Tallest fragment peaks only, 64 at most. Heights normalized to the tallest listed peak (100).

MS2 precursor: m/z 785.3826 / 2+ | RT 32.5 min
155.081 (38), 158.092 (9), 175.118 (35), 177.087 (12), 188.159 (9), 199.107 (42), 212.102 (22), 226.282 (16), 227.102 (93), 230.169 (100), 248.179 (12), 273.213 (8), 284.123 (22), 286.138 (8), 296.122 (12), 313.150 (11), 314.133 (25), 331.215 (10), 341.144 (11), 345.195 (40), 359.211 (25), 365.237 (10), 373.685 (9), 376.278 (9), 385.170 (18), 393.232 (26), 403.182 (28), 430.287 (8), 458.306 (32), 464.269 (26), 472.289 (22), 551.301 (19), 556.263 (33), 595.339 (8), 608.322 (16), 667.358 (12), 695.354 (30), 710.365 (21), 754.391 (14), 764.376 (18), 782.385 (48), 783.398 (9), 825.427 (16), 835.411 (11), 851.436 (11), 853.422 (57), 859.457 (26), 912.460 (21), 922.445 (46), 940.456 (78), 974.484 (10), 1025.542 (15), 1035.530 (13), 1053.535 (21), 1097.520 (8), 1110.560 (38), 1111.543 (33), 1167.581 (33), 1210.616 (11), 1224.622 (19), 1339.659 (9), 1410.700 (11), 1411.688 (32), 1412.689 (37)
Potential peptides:
1) (tmt)-YASGSSASLGGPESA [confident]
PTMs: a TMT 6/10/11-plex tag on the N-terminus
Calculated mass: 1568.7521 Da
Mass error: -0.9 ppm
Explained intensity: 53%
Backbone bonds with an ion: 12 of 14
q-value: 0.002
Order taken from the database: P12-E13, S14-A15
Fragment annotation:
y2	177.087
GGP internal	212.102
intact tag	230.169
GPE internal	284.123
PES-H2O internal	296.122
PES internal	314.133
GGPE internal	341.144
a1	365.237
y4-H2O	385.170
b1	393.232
y4	403.182
b2	464.269
b3	551.301
b4	608.322
a5	667.358
b5	695.354
a6	754.391
b6-H2O	764.376
b6	782.385
a7	825.427
b7-H2O	835.411
b7	853.422
a8	912.460
b8-H2O	922.445
b8	940.456
a9	1025.542
b9-H2O	1035.530
b9	1053.535
b10	1110.560
b11	1167.581

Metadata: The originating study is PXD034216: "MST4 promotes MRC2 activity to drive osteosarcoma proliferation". The specimen is from Homo sapiens. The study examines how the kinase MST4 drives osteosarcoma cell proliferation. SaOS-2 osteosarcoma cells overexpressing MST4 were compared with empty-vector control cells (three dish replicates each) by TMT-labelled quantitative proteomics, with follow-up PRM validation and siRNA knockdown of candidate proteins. Recorded for this sample: strain: SaOS-2; material: osteosarcoma cells; tmt mix: MST4 overexpression and empty vector control, three replicates each. The proteins underwent trypsin digestion. Measured on Orbitrap Fusion (HCD).